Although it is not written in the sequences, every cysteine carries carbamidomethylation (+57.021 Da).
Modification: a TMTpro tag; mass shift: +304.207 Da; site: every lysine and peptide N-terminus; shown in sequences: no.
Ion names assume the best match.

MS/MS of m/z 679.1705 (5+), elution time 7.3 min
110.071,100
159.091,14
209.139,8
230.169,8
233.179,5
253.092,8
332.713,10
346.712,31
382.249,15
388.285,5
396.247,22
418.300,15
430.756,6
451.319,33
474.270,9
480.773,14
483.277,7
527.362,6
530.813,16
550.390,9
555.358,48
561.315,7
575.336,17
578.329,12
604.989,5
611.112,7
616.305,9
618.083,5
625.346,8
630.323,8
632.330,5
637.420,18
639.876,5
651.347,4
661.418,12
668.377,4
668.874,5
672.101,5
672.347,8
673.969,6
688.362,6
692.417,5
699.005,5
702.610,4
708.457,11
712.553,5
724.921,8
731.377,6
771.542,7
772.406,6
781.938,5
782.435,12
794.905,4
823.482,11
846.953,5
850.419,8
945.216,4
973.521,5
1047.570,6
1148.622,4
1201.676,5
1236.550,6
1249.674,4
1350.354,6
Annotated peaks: 451.319 (y1); 550.390 (y2); 637.420 (y3); 708.457 (y4); 823.482 (y5); 480.773 (y6++); 1047.570 (y7); 1148.622 (y8); 1249.674 (y9); 625.346 (y9++); 781.938 (y12++); 418.300 (b1); 555.358 (b2); 692.417 (b3); 346.712 (b3++); 396.247 (b4++); 483.277 (b6++); 575.336 (b8++); 668.377 (b9++); 724.921 (b10++); 782.435 (b11++); 846.953 (b12++); 430.756 (b5-H2O++); 474.270 (b6-H2O++); 530.813 (b7-H2O++); 527.362 (a2); 253.092 (int HD); 110.071 (H immonium); 159.091 (W immonium); 668.874 (b9++ iso1)
Ranking:
#1 LHHVSSLAWLDEHTLVTTSHDASVK - 99%
Formula: C139[13C]14H241N37[15N]4O45; Calculated monoisotopic mass: 3390.8181 Da; Matched intensity: 67%; Taxon: Homo sapiens; Stretches of unproven order: L7-A8, T14-V16

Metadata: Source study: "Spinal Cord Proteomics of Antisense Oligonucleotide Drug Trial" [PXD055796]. Species: Homo sapiens. Sample conditions: run type: fraction series; material: spinal cord tissue; extract: high-pH reversed-phase peptide fraction; fraction: 06. Proteins were subjected to digestion with trypsin. Fragmentation was carried out by HCD, with Orbitrap Astral as the instrument.